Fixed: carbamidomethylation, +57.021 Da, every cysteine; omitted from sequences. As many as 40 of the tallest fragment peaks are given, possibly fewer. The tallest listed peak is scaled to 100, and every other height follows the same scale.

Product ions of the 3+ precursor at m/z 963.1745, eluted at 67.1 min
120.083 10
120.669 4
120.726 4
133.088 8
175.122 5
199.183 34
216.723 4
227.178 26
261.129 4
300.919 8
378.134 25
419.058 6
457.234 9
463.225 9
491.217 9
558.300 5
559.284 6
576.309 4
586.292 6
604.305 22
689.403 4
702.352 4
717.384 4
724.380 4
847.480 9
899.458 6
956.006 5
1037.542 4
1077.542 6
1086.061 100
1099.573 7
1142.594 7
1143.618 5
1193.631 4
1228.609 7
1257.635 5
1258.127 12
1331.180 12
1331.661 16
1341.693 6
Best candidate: LLFDDIPYLEQAQIEHDNFAQVLR (prob. 0.99)
Modified residues: none | Elemental formula: C132H199N33O40 | Backbone bonds with an ion: 12 of 23 | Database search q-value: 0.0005 | Protein: Arginine deiminase (arcA, A0AAW8RAT9) | Precursor neutral mass: 2886.502 Da | Order not shown by the fragments: E10-Q13, H16-D17, N18-L23
Annotated peaks:
ion	m/z
imm(F)	120.083
y1	175.122
a2	199.183
b2	227.178
internal PY	261.129
internal FDD	378.134
internal LFDD	491.217
a5	576.309
b5-H2O	586.292
b5	604.305
internal PYLEQA	702.352
b6	717.384
y7	847.480
y15 2+	899.458
y16 2+	956.006
y17 2+	1037.542
y18-NH3 2+	1077.542
y18 2+	1086.061
y9	1099.573
y19 2+	1142.594
y10	1228.609
y21 2+	1257.635
y21 2+ isotope	1258.127
y22 2+	1331.180
y11	1341.693

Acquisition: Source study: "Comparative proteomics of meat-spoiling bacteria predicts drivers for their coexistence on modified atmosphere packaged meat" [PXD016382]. Recorded for this sample: material: bacterial cells; medium: meat simulation medium; time: exponential growth phase. The proteins underwent trypsin digestion. Setup: Q Exactive HF-X, HCD.